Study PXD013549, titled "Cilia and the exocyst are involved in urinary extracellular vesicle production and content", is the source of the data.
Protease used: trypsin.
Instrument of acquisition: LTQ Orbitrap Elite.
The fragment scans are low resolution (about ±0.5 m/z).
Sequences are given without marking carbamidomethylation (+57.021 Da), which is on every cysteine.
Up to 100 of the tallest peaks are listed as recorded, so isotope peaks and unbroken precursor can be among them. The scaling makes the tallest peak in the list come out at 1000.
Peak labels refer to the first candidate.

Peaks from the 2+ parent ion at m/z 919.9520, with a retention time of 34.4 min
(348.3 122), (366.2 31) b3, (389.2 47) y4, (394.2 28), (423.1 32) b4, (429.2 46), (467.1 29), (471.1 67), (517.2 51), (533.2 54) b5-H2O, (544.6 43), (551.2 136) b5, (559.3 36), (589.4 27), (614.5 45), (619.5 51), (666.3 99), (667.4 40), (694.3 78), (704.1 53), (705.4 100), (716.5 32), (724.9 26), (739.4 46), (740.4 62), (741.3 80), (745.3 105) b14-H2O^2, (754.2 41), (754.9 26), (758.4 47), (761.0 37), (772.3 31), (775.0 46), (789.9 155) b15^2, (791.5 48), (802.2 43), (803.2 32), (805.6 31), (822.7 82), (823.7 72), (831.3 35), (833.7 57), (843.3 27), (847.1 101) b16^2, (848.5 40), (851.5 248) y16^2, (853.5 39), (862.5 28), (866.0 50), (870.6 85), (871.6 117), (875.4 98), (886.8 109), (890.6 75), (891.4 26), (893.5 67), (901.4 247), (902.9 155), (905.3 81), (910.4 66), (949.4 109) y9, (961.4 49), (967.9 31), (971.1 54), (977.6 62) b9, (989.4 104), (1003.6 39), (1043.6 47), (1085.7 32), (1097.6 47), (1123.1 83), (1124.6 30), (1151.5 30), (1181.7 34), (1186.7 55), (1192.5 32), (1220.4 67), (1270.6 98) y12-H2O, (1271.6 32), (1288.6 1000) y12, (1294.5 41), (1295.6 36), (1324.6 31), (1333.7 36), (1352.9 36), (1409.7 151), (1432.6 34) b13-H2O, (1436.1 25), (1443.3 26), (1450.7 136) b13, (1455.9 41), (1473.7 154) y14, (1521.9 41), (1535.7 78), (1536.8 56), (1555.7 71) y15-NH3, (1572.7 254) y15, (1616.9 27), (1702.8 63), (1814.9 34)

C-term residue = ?
Lysine [K].

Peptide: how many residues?
Number of residues: 17.

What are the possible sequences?
HEVGKPEISENTEGANK (confidence 0.99)

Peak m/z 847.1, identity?
The peak at m/z 847.1 is the ion b16^2, which here means the first 16 residues (HEVGKPEISENTEGAN), charge 2+.